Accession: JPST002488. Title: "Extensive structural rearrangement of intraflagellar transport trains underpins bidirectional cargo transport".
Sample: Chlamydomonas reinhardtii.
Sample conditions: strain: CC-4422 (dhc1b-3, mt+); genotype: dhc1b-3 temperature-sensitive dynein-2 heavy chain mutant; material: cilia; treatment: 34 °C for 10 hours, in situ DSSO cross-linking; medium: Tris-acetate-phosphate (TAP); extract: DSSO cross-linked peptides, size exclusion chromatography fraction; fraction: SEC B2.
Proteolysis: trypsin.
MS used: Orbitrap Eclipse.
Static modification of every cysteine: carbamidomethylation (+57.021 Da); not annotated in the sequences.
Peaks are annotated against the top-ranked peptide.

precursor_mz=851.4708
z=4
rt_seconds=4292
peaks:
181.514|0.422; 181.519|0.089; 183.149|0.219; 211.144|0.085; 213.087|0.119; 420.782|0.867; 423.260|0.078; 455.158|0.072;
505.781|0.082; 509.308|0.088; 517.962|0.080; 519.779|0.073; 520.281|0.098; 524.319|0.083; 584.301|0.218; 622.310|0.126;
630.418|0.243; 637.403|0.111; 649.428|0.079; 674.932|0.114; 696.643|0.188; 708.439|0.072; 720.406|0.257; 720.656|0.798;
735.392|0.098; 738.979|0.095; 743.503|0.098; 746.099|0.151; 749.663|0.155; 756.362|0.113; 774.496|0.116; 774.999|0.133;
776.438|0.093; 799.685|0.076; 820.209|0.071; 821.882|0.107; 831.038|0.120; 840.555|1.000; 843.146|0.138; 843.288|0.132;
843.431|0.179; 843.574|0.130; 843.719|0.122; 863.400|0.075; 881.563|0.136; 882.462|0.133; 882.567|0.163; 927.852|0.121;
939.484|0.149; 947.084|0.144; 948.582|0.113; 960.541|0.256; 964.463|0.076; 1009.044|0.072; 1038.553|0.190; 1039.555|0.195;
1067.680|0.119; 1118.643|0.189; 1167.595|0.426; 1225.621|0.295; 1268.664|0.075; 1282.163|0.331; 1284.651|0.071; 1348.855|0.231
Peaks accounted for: 183.149 is internal-PL-CO; 211.144 is internal-PL; 213.087 is internal-PD; 420.782 is y8^2; 509.308 is internal-PLAGGL; 519.779 is b9^2; 584.301 is b10^2; 622.310 is b5; 630.418 is y6; 674.932 is y14^2; 735.392 is b6; 738.979 is y15^2; 743.503 is y7; 746.099 is y22^3; 774.496 is y16^2; 774.999 is y16^2+i; 831.038 is y17^2; 840.555 is y8; 863.400 is b15-NH3^2; 881.563 is y18^2; 882.462 is b7; 927.852 is y27^3; 939.484 is b8; 947.084 is y19^2; 1038.553 is b9; 1039.555 is b9+i; 1067.680 is y11; 1118.643 is y22^2; 1167.595 is b10; 1225.621 is b23^2; 1282.163 is b24^2; 1348.855 is y14
What it could be: {"LWGHQLFGVEPDMMTLAKPLAGGLPIGTVLLK": "secure"}
PTMs: none | Elemental formula: C159H256N38O40S2 | Intensity explained: 59% | From protein: acetylornithine transaminase (ARG9, A8J933) | Protein's organism: Chlamydomonas reinhardtii | Precursor neutral mass: 3401.854 Da